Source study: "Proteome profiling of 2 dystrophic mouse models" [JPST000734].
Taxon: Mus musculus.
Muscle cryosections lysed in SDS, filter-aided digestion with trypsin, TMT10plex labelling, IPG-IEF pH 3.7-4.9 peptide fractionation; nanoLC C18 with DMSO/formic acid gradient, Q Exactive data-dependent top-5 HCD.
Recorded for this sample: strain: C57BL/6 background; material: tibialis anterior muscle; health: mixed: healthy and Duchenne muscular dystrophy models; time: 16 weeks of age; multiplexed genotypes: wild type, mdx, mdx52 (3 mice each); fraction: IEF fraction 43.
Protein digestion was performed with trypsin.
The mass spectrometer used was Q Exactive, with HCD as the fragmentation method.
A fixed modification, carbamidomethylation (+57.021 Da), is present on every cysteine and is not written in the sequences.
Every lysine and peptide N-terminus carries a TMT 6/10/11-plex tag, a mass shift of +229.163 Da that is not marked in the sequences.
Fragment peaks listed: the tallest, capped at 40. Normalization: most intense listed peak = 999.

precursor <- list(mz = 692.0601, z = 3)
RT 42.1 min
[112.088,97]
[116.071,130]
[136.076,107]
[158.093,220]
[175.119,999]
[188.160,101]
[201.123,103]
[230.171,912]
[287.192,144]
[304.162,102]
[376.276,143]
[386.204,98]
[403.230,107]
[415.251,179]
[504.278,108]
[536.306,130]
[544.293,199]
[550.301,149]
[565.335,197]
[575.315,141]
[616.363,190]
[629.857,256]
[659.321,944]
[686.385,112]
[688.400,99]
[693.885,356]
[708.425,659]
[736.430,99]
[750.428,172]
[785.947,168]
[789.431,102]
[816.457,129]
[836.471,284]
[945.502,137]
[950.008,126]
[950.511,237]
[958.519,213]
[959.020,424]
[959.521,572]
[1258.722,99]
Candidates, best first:
* GQEDLKEQLATVER | likely
Peak annotations: imm(R-NH3) at 112.088 | y1-NH3 at 158.093 | y1 at 175.119 | int TV at 201.123 | cleaved tag at 230.171 | b1 at 287.192 | y2 at 304.162 | y3-NH3 at 386.204 | y3 at 403.230 | b2 at 415.251 | y4 at 504.278 | b3 at 544.293 | b6^2 at 565.335 | y5 at 575.315 | b7^2 at 629.857 | b4 at 659.321 | precursor-NH3^3 at 686.385 | y6 at 688.400 | b8^2 at 693.885 | y10^2 at 708.425 | b9^2 at 750.428 | b10^2 at 785.947 | y7 at 816.457 | b11^2 at 836.471 | y8 at 945.502